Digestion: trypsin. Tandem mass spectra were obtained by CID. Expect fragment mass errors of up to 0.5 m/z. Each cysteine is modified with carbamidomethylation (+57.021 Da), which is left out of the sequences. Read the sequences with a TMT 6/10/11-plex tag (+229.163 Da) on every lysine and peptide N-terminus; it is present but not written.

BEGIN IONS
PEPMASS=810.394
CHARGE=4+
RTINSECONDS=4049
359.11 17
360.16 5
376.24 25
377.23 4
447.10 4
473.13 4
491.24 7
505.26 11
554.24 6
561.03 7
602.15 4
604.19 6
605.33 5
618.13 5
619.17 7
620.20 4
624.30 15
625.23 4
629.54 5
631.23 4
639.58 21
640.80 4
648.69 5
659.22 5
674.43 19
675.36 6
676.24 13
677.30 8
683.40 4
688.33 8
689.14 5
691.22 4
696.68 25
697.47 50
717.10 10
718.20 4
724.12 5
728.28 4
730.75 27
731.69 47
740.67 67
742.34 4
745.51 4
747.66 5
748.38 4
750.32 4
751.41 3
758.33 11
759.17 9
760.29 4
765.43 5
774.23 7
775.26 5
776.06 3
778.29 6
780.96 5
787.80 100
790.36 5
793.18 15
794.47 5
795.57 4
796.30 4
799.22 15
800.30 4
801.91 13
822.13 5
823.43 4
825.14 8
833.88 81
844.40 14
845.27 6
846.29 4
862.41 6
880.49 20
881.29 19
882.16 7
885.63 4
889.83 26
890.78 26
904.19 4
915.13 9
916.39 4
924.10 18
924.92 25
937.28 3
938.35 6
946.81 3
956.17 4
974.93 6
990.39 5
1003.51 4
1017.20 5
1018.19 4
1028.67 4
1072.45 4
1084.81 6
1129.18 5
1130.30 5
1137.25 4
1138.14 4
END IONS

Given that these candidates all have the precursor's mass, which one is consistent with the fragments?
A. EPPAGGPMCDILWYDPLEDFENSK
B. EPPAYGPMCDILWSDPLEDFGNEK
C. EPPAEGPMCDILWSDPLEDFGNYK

B

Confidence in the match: confident
Marked peaks: 376.24 is y1 +K, 505.26 is y2 +E, 676.24 is y4 +GN, 823.43 is y5 +F, 938.35 is y6 +D, 740.67 is y11^2+, 833.88 is y12^2+ +W, 889.83 is y13^2+ +L, 359.11 is b1 +E, 624.30 is b4 +PPA, 844.40 is b6 +YG, 1072.45 is b8 +PM, 674.43 is b10^2+ +CD, 730.75 is b11^2+ +I, 787.80 is b12^2+ +L, 880.49 is b13^2+ +W, 924.10 is b14^2+ +S, 915.13 is b14-H2O^2+, 360.16 is b1 M+1, 377.23 is y1 M+1, 625.23 is b4 M+1, 845.27 is b6 M+1